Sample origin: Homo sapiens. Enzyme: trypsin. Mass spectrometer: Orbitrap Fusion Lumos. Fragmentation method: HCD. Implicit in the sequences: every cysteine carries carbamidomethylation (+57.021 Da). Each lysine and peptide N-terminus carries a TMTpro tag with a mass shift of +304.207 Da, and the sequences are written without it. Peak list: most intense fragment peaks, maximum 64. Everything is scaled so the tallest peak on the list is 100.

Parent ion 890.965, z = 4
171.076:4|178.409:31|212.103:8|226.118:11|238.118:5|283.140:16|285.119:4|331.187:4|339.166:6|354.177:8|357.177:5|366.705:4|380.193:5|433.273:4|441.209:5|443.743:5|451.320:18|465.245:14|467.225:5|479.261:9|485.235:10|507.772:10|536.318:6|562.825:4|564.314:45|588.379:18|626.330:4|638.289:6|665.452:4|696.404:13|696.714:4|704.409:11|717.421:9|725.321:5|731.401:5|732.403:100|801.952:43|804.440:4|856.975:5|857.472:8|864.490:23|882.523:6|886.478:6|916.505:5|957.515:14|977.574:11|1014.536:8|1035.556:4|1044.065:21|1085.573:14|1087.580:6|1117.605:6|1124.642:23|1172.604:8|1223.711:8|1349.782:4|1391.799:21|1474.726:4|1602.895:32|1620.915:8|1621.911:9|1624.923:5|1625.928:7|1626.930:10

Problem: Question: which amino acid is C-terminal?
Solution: Lysine (K).

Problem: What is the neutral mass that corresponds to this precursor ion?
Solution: Mass (neutral) 3559.831 Da, computed as (m/z − 1.00728) × 4.

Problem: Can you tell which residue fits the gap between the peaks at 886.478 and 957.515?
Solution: The match is alanine (A): gap 71.037, residue mass 71.037.

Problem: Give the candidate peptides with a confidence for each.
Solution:
* CVPAPGAGASGGTSPSATQPNPAVFIFEHK [very strong]

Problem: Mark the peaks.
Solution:
* 212.103 = PN internal
* 226.118 = QP internal
* 283.140 = NPA internal
* 354.177 = PGAGA internal
* 357.177 = PSAT internal
* 380.193 = PNPA internal
* 441.209 = TQPN internal
* 451.320 = y1
* 465.245 = b1
* 479.261 = PNPAV internal
* 485.235 = PSATQ internal
* 536.318 = a2
* 562.825 = y6 2+
* 564.314 = b2
* 588.379 = y2
* 626.330 = PNPAVF internal
* 696.404 = y9 2+
* 704.409 = a4
* 717.421 = y3
* 732.403 = b4
* 801.952 = y11 2+
* 856.975 = y12-H2O 2+
* 857.472 = y12-NH3 2+
* 864.490 = y4
* 886.478 = b6
* 916.505 = y13 2+
* 957.515 = b7
* 977.574 = y5
* 1014.536 = b8
* 1035.556 = y16-NH3 2+
* 1044.065 = y16 2+
* 1085.573 = b9
* 1087.580 = y17 2+
* 1124.642 = y6
* 1172.604 = b10
* 1223.711 = y7
* 1391.799 = y9
* 1474.726 = b14
* 1602.895 = y11
Likely co-fragmented peptide: QLEEALETLK [z=2] - y3 665.452, b4 804.440, b7 1117.605, y9 1349.782